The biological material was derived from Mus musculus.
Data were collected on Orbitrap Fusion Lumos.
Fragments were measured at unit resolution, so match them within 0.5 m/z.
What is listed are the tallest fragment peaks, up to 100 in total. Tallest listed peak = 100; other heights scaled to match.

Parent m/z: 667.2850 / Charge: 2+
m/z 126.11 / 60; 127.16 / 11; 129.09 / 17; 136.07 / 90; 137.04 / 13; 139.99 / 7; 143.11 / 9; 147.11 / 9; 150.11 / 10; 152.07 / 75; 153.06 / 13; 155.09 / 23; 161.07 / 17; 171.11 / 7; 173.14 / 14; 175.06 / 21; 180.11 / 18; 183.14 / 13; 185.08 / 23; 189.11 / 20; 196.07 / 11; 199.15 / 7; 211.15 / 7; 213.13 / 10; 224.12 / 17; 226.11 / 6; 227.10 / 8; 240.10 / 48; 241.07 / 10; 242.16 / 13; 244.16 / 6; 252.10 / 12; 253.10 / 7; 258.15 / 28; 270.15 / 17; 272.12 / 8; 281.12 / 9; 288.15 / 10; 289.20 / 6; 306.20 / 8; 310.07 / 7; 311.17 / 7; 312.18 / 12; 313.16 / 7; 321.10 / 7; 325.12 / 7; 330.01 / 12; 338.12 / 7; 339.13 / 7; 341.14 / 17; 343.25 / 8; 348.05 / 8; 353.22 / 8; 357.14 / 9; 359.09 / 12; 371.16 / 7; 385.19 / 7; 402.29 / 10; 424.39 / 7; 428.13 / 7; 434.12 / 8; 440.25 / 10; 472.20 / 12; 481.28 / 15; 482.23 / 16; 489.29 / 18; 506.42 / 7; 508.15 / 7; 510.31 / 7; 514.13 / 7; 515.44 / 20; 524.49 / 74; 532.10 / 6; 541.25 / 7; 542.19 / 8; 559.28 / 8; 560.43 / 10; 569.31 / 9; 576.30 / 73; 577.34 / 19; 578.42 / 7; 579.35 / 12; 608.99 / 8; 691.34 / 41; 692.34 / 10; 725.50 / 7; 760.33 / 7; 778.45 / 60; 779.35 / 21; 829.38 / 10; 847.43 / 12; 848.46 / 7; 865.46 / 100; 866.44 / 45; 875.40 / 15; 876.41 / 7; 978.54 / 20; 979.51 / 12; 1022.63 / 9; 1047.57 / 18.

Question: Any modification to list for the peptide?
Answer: Yes, specifically phosphorylation on S3.

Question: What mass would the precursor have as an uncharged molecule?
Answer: The neutral mass is 1332.555 Da, from (m/z − 1.00728) × 2.

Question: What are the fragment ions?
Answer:
ion	m/z
y1	175.06
y2	288.15
y3	402.29
y4	489.29
y5	576.30
y6	691.34
y7	778.45
y8	865.46
y9	978.54
b2	189.11
y3-NH3	385.19
y5-NH3	559.28
y7-H2O	760.33
y8-H2O	847.43
y10-H3PO4	1047.57
y10-H3PO4²⁺	524.49
b2-H2O	171.11
b3-H3PO4	258.15
b3-H2O	338.12
b4-H3PO4	371.16
a2	161.07
y5 iso1	577.34
y6 iso1	692.34
y7 iso1	779.35
y8 iso1	866.44
y9 iso1	979.51

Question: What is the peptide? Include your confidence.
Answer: TSS[+79.9663]LSSDSSNLR - fairly high, 85% / TS[+79.9663]SLSSDSSNLR - very low, 5% / T[+79.9663]SSLSSDSSNLR - very low, 5%
Same sequence; the site is what is uncertain.

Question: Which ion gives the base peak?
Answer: m/z 865.46 corresponds to y8, i.e. the last 8 residues (SSDSSNLR), charge 1+.